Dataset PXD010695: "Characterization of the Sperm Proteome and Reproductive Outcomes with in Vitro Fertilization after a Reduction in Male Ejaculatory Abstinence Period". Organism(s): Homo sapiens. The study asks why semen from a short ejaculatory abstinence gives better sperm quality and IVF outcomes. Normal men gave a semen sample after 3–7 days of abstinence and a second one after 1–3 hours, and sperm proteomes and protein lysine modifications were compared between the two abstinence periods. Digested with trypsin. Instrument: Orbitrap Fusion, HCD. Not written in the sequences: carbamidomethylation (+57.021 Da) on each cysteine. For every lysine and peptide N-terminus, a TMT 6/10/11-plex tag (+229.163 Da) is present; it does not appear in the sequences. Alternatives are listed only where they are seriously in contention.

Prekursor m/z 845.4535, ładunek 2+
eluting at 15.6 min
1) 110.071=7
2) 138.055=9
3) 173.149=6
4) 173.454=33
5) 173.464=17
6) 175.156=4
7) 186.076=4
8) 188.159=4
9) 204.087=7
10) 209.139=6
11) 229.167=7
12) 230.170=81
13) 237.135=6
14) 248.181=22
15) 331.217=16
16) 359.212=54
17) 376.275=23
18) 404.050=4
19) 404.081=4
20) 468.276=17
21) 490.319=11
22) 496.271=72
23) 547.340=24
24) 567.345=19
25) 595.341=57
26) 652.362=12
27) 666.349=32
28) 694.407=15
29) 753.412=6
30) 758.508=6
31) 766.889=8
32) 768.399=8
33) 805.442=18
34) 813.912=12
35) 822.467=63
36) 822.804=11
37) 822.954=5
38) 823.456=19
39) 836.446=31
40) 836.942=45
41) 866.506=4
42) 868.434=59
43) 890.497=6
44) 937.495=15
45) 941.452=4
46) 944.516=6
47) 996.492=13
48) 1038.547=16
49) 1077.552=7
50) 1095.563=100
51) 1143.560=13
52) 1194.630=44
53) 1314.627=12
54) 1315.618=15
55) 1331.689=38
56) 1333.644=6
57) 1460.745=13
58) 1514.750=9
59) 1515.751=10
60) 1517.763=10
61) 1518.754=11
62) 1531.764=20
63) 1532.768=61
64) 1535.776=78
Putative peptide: EHVGTDQFGNK
Estimated confidence: 99%
Mods: only the fixed ones
Share of listed intensity explained: 68%
Bond coverage: 10 of 10
Species: Homo sapiens
Measured neutral mass: 1688.892 Da
Assigned peaks: y8 = 1095.563 | intact tag = 230.170 | b2 = 496.271 | y5 = 822.467 | b6 = 868.434 | b3 = 595.341 | b1 = 359.212 | p-NH3++ = 836.942 | y9 = 1194.630 | y10 = 1331.689 | y10++ = 666.349 | p-H2O++ = 836.446 | y3 = 547.340 | y1 = 376.275 | a3 = 567.345 | y5-NH3 = 805.442 | a2 = 468.276 | y7 = 1038.547 | a1 = 331.217 | y4 = 694.407 | y6 = 937.495 | b7 = 996.492 | b8 = 1143.560 | b10 = 1314.627 | b4 = 652.362 | y2 = 490.319 | imm H = 110.071 | y8-H2O = 1077.552 | b5 = 753.412 | int. HV-CO = 209.139 | int. HV = 237.135